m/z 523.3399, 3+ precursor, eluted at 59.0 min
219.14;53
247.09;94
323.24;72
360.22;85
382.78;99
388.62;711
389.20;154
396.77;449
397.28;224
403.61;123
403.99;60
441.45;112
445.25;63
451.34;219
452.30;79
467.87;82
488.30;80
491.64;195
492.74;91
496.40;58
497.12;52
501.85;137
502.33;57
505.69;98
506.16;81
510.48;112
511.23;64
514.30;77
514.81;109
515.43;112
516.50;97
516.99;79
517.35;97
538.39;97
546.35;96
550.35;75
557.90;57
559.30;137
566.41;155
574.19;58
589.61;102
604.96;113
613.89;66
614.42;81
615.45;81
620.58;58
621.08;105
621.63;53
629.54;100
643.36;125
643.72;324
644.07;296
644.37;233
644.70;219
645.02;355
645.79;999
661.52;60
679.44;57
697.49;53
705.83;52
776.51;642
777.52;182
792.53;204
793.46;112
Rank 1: FVIK[+304.2071]PIDK[+304.2071] (0.99)
Modifications: a TMTpro tag on K4 and a TMTpro tag on K8
Calculated monoisotopic mass: 1566.9994 Da
Backbone bonds with an ion: 6 of 7
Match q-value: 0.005
Measured neutral mass: 1566.998 Da
Assigned peaks: 219.14 [a2], 247.09 [b2], 360.22 [b3], 388.62 [y4²⁺], 396.77 [b4²⁺], 445.25 [b5²⁺], 451.34 [y1], 452.30 [y1 iso1], 501.85 [b6²⁺], 559.30 [b7²⁺], 566.41 [y2], 604.96 [y5²⁺], 679.44 [y3], 776.51 [y4], 777.52 [y4 iso1], 792.53 [b4], 793.46 [b4 iso1]

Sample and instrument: Organism(s): Homo sapiens. Recorded for this sample: material: cultured cells; mixed conditions: mesothelioma patient-derived cell lines 7T, 8T, 13T and healthy primary control cells. Digestion of the proteins employed trypsin. The spectra come from Orbitrap Fusion Lumos, and fragmentation was by CID. Expect fragment mass errors of up to 0.5 m/z.